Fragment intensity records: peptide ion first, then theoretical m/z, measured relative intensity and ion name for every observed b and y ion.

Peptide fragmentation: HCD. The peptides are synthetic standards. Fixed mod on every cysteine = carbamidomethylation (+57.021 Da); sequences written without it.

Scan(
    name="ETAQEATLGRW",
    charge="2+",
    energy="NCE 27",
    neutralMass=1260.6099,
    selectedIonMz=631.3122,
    mass_to_charge=[205.097, 231.098, 302.135, 361.198, 418.220, 430.193, 480.749, 516.267, 529.267, 531.304, 559.236, 566.791, 630.273, 632.352, 703.389, 731.321, 832.431, 844.405, 960.490, 1031.527, 1057.527, 1132.575],
    intensity=[7, 15, 5, 7, 65, 11, 11, 8, 4, 42, 11, 2, 5, 82, 100, 2, 92, 1, 31, 29, 5, 1],
    ion=["y1", "b2", "b3", "y2", "y3", "b4", "y8^2", "y9^2", "b10^2", "y4", "b5", "y10^2", "b6", "y5", "y6", "b7", "y7", "b8", "y8", "y9", "b10", "y10"]
)

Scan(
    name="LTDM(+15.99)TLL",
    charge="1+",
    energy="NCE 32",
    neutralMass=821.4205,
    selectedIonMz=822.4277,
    mass_to_charge=[215.139, 330.166, 477.201, 578.249, 691.333],
    intensity=[53, 92, 100, 85, 45],
    ion=["b2", "b3", "b4", "b5", "b6"]
)

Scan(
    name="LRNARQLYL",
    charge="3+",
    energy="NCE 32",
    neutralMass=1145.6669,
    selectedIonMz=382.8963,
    mass_to_charge=[132.102, 270.192, 295.165, 306.190, 370.220, 384.235, 426.762, 455.272, 508.293, 611.374, 739.432, 852.516],
    intensity=[38, 3, 4, 59, 100, 3, 46, 3, 14, 6, 2, 5],
    ion=["y1", "b2", "y2", "b5^2", "b6^2", "b3", "b7^2", "b4", "b8^2", "b5", "b6", "b7"]
)

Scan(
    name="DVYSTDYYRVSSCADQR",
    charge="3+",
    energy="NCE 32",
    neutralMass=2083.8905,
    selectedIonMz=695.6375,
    mass_to_charge=[175.119, 215.103, 303.178, 378.166, 465.198, 489.242, 539.757, 621.288, 702.820, 736.304, 760.333, 810.857, 823.336, 854.373, 922.405, 935.905],
    intensity=[4, 21, 63, 5, 2, 2, 2, 7, 28, 4, 19, 33, 5, 72, 4, 100],
    ion=["y1", "b2", "y2", "b3", "b4", "y4", "y9^2", "y10^2", "y11^2", "y6", "y12^2", "y13^2", "y7", "y14^2", "y8", "y15^2"]
)

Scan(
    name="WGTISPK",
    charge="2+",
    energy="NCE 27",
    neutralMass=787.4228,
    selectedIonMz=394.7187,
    mass_to_charge=[147.113, 244.108, 244.166, 331.198, 345.156, 444.282, 545.329, 602.351],
    intensity=[9, 5, 49, 25, 2, 11, 21, 100],
    ion=["y1", "b2", "y2", "y3", "b3", "y4", "y5", "y6"]
)

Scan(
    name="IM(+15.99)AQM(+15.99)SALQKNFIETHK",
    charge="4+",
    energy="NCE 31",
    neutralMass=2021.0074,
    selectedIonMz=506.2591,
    mass_to_charge=[147.113, 261.127, 284.172, 332.164, 385.219, 460.222, 508.780, 514.262, 564.291, 572.809, 607.258, 624.807, 627.346, 629.351, 636.982, 664.870, 698.342, 708.386, 774.414, 781.903, 888.457, 1016.552],
    intensity=[36, 33, 25, 9, 28, 73, 29, 89, 52, 32, 22, 24, 47, 100, 5, 45, 15, 50, 17, 10, 45, 26],
    ion=["y1", "b2", "y2", "b3", "y3", "b4", "y8^2", "y4", "y14^3", "y9^2", "b5", "b11^2", "y5", "y10^2", "y16^3", "y11^2", "b12^2", "y12^2", "y6", "y13^2", "y7", "y8"]
)

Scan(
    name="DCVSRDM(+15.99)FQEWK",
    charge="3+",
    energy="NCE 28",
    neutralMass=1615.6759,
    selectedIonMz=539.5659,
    mass_to_charge=[147.113, 276.065, 333.192, 375.133, 462.235, 578.266, 590.293, 621.782, 671.316, 737.362, 751.332],
    intensity=[5, 28, 11, 2, 2, 4, 8, 69, 100, 2, 3],
    ion=["y1", "b2", "y2", "b3", "y3", "y8^2", "y4", "y9^2", "y10^2", "y5", "y11^2"]
)